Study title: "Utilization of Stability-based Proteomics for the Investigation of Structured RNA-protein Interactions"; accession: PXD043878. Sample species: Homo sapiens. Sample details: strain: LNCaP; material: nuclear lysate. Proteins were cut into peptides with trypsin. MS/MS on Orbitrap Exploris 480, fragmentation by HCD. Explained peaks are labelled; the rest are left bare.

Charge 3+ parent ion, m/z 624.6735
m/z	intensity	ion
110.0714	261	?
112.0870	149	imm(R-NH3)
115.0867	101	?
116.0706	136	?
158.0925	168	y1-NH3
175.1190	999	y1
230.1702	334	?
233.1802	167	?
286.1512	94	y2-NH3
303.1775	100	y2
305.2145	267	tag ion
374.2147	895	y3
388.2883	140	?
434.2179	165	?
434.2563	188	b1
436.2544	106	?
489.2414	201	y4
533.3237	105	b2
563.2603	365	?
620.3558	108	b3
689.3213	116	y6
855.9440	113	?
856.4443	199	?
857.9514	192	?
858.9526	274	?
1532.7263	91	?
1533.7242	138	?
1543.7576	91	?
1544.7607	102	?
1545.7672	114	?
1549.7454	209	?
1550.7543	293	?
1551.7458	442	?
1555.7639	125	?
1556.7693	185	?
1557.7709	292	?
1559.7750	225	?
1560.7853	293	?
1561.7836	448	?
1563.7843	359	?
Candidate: [TMTpro]-EVSMK[TMTpro]AEDAQR
Confidence in the match: firm
PTMs: a TMTpro tag on the N-terminus and a TMTpro tag on K5
Explained intensity: 36%
Backbone bonds with an ion: 8 of 10
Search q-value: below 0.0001
Source protein: Protein XRP2 (RP2, O75695)
Location: 269-279
Organism: Homo sapiens
Measured neutral mass: 1870.999 Da
Stretches of unproven order: M4-K5, A6-E7